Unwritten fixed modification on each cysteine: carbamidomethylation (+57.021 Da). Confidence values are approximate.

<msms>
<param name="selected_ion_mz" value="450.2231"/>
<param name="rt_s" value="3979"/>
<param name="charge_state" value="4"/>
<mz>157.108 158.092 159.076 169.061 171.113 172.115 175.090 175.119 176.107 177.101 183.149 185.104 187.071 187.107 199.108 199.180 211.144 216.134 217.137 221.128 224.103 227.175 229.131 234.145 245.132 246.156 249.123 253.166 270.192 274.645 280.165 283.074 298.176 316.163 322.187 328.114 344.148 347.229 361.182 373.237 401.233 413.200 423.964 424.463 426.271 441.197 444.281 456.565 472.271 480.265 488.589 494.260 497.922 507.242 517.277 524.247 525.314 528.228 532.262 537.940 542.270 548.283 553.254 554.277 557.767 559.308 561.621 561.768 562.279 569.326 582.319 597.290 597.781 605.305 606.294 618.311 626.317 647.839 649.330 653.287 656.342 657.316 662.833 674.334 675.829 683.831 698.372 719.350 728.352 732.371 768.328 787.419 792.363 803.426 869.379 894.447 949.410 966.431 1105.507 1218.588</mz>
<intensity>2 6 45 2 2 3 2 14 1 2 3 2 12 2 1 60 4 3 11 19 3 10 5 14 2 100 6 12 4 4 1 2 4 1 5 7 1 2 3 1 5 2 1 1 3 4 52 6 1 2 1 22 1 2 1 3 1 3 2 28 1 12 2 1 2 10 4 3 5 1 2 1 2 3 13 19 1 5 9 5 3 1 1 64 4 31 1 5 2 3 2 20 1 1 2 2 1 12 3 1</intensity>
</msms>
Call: DAMIRPTGFREYDAR
Match probability: 99%
Other candidates: none close
Modified residues: none
Formula: C77H120N24O24S
Calculated monoisotopic mass: 1796.8628 Da
Error: +0.3 ppm
Intensity explained: 38%
Bond coverage: 12 of 14
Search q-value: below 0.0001
Protein match: Phosphomannomutase/phosphoglucomutase (algC, Q5LUV6)
Precursor neutral mass: 1796.863 Da
Residues whose order the peaks leave open: G8-R10
Peaks accounted for:
y1 175.119
y2 246.156
y3 361.182
y4 524.247
y5 653.287
y8 2+ 507.242
y9 2+ 557.767
y10 2+ 606.294
y11 3+ 456.565
y12 3+ 494.260
y13 3+ 537.940
y14 3+ 561.621
b2 187.071
b12 2+ 719.350
y1-H2O 157.108
y1-NH3 158.092
y2-NH3 229.131
y6-NH3 792.363
y10-H2O 2+ 597.290
y10-NH3 2+ 597.781
y11-NH3 2+ 675.829
y12-NH3 2+ 732.371
b2-H2O 169.061
b8-NH3 2+ 413.200
a2 159.076
int(MIR) 401.233
int(AMIR) 472.271

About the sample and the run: Species listed for the study: Alteromonas macleodii and Ruegeria pomeroyi DSS-3. The sample: strain: DSS-3; material: cells; medium: glucose + acetate. Proteins were cut into peptides with trypsin. Acquisition instrument: Orbitrap Fusion.